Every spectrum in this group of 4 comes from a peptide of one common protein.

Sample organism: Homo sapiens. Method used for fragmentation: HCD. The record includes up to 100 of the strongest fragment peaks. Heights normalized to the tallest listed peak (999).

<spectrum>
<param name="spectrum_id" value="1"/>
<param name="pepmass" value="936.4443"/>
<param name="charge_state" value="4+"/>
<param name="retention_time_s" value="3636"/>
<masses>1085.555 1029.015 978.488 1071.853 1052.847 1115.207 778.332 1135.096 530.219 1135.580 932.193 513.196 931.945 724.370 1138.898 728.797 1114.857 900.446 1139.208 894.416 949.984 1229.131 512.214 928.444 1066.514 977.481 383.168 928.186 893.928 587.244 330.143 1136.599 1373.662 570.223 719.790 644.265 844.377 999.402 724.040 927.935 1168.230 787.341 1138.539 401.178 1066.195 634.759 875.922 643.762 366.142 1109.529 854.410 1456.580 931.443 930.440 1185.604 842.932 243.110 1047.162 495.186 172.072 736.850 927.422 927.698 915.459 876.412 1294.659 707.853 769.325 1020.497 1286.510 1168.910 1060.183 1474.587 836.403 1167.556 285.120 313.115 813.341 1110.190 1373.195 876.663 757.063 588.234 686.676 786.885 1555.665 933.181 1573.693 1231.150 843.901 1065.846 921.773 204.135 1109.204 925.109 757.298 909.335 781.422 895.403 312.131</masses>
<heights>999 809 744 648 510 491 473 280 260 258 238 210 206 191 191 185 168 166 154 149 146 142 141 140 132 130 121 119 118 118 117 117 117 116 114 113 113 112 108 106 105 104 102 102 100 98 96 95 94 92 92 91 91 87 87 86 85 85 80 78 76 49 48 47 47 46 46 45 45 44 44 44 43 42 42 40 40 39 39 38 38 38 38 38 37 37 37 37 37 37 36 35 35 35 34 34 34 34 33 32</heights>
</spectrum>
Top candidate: GNASAEGPEGEGTESTVITGVDIVMNHHLQETSFTK
Confidence: almost certain, 98%
What each peak is: [(172.072, "b2+"), (243.110, "b3+"), (312.131, "b4-H2O+"), (313.115, "b4-NH3+"), (330.143, "b4+"), (383.168, "b5-H2O+"), (401.178, "b5+"), (512.214, "b6-H2O+"), (513.196, "b6-NH3+"), (530.219, "b6+"), (570.223, "b7-NH3+"), (587.244, "b7+"), (724.040, "y19+++"), (724.370, "y19+++ isotope"), (736.850, "y12++"), (757.063, "y20+++"), (813.341, "b9+"), (842.932, "y14++"), (875.922, "y33++++"), (900.446, "y15++"), (915.459, "y25+++"), (931.945, "precursor-H2O++++"), (932.193, "precursor-NH3++++"), (949.984, "y16++"), (977.481, "y27+++"), (978.488, "y17++"), (999.402, "b11+"), (1020.497, "y28+++"), (1029.015, "y18++"), (1052.847, "y29+++"), (1071.853, "y30+++"), (1085.555, "y19++"), (1114.857, "y31+++"), (1135.096, "y20++"), (1138.539, "y32+++"), (1167.556, "y33+++"), (1185.604, "y21++"), (1229.131, "y22++"), (1286.510, "b14+"), (1456.580, "b16-H2O+"), (1474.587, "b16+"), (1555.665, "b17-H2O+")]

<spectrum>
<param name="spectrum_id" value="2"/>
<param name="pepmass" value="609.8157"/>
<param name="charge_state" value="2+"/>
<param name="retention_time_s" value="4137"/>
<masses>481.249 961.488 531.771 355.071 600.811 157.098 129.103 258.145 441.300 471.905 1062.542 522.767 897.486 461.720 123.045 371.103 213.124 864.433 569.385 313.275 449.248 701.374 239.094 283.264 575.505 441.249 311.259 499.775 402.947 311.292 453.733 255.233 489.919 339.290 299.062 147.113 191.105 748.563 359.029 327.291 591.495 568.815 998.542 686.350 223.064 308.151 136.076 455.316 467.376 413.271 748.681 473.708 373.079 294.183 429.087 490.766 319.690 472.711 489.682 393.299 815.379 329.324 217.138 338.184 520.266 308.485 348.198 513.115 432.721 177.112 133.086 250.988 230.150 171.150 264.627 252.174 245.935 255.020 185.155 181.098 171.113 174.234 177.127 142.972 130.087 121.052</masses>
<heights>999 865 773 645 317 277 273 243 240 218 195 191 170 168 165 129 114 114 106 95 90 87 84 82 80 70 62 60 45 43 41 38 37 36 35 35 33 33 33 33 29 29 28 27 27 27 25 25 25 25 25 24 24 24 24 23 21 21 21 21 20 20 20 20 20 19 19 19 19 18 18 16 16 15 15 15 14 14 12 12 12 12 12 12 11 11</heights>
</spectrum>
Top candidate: GVTPYM[Oxidation]IFFK
Confidence: almost certain, 99%
What each peak is: [(129.103, "a2+"), (130.087, "y1-NH3+"), (136.076, "immonium Y"), (147.113, "y1+"), (157.098, "b2+"), (230.150, "a3+"), (258.145, "b3+"), (294.183, "y2+"), (432.721, "y6++"), (441.249, "y3+"), (449.248, "y7-CH4SO++"), (481.249, "y7++"), (499.775, "y8-CH4SO++"), (522.767, "y8-H2O++"), (531.771, "y8++"), (600.811, "precursor-H2O++"), (701.374, "y5+"), (815.379, "int(PYM[Oxidation]IFF)"), (864.433, "y6+"), (897.486, "y7-CH4SO+"), (961.488, "y7+"), (998.542, "y8-CH4SO+"), (1062.542, "y8+")]

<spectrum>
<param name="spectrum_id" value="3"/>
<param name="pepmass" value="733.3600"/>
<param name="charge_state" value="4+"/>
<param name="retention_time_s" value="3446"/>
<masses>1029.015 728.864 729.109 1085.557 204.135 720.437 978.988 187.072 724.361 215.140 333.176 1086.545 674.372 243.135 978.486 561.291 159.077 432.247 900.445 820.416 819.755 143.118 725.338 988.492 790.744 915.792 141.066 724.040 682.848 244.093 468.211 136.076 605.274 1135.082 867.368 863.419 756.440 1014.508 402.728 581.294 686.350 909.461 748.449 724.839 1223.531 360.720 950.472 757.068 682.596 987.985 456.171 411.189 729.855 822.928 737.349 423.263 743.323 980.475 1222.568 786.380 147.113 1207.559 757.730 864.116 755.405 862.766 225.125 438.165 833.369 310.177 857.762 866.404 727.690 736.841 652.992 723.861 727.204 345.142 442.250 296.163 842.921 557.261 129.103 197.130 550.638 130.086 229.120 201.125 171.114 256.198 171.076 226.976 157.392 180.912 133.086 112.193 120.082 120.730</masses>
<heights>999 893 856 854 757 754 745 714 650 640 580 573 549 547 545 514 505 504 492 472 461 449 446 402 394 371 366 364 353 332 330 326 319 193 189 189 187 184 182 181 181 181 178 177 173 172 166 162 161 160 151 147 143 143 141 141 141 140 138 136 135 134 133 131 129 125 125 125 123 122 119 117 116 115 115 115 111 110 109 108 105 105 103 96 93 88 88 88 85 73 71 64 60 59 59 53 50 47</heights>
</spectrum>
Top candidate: GEGTESTVITGVDIVMNHHLQETSFTK
Confidence: almost certain, 99%
What each peak is: [(120.082, "immonium F"), (129.103, "y1-H2O+"), (130.086, "y1-NH3+"), (147.113, "y1+"), (159.077, "a2+"), (187.072, "b2+"), (244.093, "b3+"), (345.142, "b4+"), (456.171, "b5-H2O+"), (686.350, "y18+++"), (724.040, "y19+++"), (728.864, "precursor-H2O++++"), (729.109, "precursor-NH3++++"), (743.323, "b8-H2O+"), (757.068, "y20+++"), (786.380, "y13++"), (790.744, "y21+++"), (819.755, "y22+++"), (842.921, "y14++"), (862.766, "y23+++"), (900.445, "y15++"), (978.486, "y17++"), (978.988, "y17++ isotope"), (980.475, "b19-H2O++"), (1029.015, "y18++"), (1085.557, "y19++"), (1135.082, "y20++")]

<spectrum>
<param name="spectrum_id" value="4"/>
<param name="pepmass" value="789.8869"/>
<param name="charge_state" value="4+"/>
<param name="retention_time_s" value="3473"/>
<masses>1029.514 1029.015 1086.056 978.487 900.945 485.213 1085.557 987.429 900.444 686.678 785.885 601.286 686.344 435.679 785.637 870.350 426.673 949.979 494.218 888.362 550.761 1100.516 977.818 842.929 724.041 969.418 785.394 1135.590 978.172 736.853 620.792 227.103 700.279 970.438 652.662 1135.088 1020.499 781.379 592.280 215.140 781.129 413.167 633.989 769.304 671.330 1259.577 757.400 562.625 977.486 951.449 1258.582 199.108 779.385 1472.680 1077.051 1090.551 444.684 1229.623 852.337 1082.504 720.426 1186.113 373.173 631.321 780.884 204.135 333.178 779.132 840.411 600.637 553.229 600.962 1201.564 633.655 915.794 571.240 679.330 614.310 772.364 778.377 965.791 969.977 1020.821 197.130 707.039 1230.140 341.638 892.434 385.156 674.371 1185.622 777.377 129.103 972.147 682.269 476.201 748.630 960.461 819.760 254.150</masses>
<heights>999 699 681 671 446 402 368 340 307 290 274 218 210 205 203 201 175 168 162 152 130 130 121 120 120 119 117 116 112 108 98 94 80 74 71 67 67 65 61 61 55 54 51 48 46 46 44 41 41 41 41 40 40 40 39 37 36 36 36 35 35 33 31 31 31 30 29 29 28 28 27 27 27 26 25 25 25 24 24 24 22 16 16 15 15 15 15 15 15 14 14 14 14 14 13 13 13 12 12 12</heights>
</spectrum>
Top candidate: PEGEGTESTVITGVDIVMNHHLQETSFTK
Confidence: almost certain, 99%
What each peak is: [(129.103, "y1-H2O+"), (197.130, "int(IT-H2O)"), (199.108, "a2+"), (215.140, "int(IT)"), (227.103, "b2+"), (373.173, "int(TGVD)"), (413.167, "b4+"), (553.229, "b6-H2O+"), (571.240, "b6+"), (600.637, "y15+++"), (614.310, "y10++"), (633.655, "y16+++"), (633.989, "y16+++ isotope"), (652.662, "y17+++"), (671.330, "y11++"), (682.269, "b7-H2O+"), (686.344, "y18+++"), (686.678, "y18+++ isotope"), (700.279, "b7+"), (724.041, "y19+++"), (736.853, "y12++"), (769.304, "b8-H2O+"), (777.377, "y13-H2O++"), (785.394, "precursor-H2O++++"), (785.637, "precursor-NH3++++"), (785.885, "precursor-NH3++++ isotope"), (819.760, "y22+++"), (840.411, "y7+"), (842.929, "y14++"), (870.350, "b9-H2O+"), (888.362, "b9+"), (892.434, "b25+++"), (900.444, "y15++"), (900.945, "y15++ isotope"), (949.979, "y16++"), (969.418, "b10-H2O+"), (969.977, "y17-NH3++"), (977.486, "y27+++"), (977.818, "y27+++ isotope"), (978.487, "y17++"), (987.429, "b10+"), (1020.499, "y28+++"), (1029.015, "y18++"), (1029.514, "y18++ isotope"), (1077.051, "y19-NH3++"), (1082.504, "b11-H2O+"), (1085.557, "y19++"), (1086.056, "y19++ isotope"), (1090.551, "y9+"), (1100.516, "b11+"), (1135.088, "y20++"), (1135.590, "y20++ isotope"), (1185.622, "y21++"), (1201.564, "b12+"), (1258.582, "b13+"), (1259.577, "b13+ isotope"), (1472.680, "b15+")]

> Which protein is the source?
Translationally-controlled tumor protein (TPT1, P13693).

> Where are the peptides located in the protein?
GNASAEGPEGEGTESTVITGVDIVMNHHLQETSFTK (50-85), PEGEGTESTVITGVDIVMNHHLQETSFTK (57-85), GEGTESTVITGVDIVMNHHLQETSFTK (59-85), GVTPYMIFFK (155-164).

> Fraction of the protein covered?
The covered part amounts to 46 of 172 residues (27%).